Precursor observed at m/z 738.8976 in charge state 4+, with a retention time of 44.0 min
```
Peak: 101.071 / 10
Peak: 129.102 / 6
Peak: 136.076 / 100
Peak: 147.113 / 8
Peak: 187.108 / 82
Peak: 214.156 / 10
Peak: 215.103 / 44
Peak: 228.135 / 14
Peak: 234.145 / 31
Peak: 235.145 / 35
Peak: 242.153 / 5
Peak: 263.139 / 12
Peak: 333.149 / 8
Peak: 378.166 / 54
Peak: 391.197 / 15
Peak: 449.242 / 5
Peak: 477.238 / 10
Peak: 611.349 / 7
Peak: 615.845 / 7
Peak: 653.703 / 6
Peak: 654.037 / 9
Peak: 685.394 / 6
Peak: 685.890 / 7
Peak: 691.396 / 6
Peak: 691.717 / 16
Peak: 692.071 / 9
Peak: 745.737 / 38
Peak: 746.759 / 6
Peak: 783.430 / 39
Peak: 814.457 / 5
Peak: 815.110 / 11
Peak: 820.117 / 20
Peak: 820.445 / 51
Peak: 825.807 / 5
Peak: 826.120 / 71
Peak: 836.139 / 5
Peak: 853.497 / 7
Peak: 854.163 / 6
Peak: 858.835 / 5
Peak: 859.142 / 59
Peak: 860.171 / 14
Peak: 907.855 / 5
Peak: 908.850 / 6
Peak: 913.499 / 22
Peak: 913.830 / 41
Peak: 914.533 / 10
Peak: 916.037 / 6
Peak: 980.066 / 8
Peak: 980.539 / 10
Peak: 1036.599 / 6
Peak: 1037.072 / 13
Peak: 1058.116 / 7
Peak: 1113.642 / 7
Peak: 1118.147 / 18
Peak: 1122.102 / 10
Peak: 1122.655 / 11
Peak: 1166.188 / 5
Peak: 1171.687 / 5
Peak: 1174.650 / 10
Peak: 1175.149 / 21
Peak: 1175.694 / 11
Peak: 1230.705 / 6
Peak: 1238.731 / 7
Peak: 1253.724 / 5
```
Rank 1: DVYVQLYLQHLTARN[Deamidated]RPPLPAGTNSK (unlikely); DVYVQLYLQHLTARNRPPLPAGTN[Deamidated]SK (unlikely); DVYVQLYLQ[Deamidated]HLTARNRPPLPAGTNSK (unlikely)
Neutral mass: 2951.561 Da
Peak identities for the first candidate:
147.113	y1
234.145	y2
449.242	y4
745.737	y20+++
1174.650	y21++
783.430	y21+++
826.120	y22+++
859.142	y23+++
913.499	y24+++
215.103	b2
378.166	b3
477.238	b4
129.102	y1-H2O
187.108	a2
228.135	internal VQ
235.145	internal VY-CO
263.139	internal VY
391.197	internal YVQ
101.071	Q immonium
136.076	Y immonium
913.830	y24+++ iso1
1175.149	y21++ iso1

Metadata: The sample originates from Homo sapiens. The proteins had been digested by trypsin. The fragmentation method was HCD.